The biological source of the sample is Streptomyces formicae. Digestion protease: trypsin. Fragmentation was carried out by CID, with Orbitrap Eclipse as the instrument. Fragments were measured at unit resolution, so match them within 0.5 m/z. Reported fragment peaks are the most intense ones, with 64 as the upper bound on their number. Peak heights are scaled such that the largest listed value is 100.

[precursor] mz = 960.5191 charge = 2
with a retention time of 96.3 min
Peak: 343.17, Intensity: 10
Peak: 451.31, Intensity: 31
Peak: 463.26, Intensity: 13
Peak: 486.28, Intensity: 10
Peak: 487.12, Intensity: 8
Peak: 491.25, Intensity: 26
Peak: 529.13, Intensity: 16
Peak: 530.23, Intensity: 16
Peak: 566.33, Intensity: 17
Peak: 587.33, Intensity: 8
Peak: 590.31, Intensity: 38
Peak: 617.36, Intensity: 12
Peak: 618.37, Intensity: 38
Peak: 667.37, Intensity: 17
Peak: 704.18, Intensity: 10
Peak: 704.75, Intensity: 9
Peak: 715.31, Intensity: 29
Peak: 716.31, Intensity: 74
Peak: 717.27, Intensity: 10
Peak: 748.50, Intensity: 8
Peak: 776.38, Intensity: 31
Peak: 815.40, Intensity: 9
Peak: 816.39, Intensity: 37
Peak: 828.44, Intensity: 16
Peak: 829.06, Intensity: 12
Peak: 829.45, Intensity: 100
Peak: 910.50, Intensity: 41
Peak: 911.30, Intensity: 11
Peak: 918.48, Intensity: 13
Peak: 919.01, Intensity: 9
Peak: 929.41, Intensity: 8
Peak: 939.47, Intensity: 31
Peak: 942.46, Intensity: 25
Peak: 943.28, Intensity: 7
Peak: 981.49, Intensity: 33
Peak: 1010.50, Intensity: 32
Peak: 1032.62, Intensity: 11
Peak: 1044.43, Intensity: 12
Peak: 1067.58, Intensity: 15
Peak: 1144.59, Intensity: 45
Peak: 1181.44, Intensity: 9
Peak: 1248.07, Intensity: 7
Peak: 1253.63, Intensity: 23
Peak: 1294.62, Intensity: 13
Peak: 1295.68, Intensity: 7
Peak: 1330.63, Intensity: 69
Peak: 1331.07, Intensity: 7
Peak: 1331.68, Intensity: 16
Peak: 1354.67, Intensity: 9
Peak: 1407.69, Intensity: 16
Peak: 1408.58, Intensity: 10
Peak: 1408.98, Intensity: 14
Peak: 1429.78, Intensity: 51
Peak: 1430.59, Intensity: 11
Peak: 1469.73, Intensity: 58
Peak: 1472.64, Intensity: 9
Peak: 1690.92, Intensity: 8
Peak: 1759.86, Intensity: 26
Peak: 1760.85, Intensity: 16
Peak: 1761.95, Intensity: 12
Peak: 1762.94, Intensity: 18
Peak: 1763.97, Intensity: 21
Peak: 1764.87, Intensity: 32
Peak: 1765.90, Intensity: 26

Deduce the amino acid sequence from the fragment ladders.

For the precursor at m/z 960.5191 in charge state 2+, the neutral mass is 1919.024 Da.

For the y series, read from the C-terminus and start from water plus a proton (19.018):
y1 451.31: +432.29 = K(+304.21)
y2 566.33: +115.02 = D
y3 667.37: +101.04 = T
y5 910.50: +243.13 = a gap, perhaps D + Q, or E + N, or G + W, or R + S
y6 981.49: +70.99 = A
y7 1144.59: +163.10 = Y
y8 1330.63: +186.04 = W
y9 1429.78: +99.15 = V
From the last y ion to the intact peptide (MH+): 490.25 = W with the terminal +304.21

We read the b series from the N-terminus, starting from a proton (1.007):
b1 491.25: +490.24 = W with the terminal +304.21
b2 590.31: +99.06 = V
b3 776.38: +186.07 = W
b4 939.47: +163.09 = Y
b5 1010.50: +71.03 = A
b6 1067.58: +57.08 = G
b7 1253.63: +186.05 = W
b8 1354.67: +101.04 = T
b9 1469.73: +115.06 = D
From the last b ion to the whole peptide (MH+ - H2O): 432.29 = K(+304.21)

Peptide matched to the spectrum: (tmtpro)-WVWYAGWTDK(tmtpro), computed mass 1919.023 Da.

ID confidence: confident
Marked peaks:
ion	m/z
y1	451.31
y2	566.33
y3	667.37
y5	910.50
y6	981.49
y7	1144.59
y8	1330.63
y9	1429.78
y9²⁺	715.31
b1	491.25
b2	590.31
b3	776.38
b4	939.47
b5	1010.50
b6	1067.58
b7	1253.63
b8	1354.67
b9	1469.73
a1	463.26
a3	748.50
y5 isotope	911.30
y9 isotope	1430.59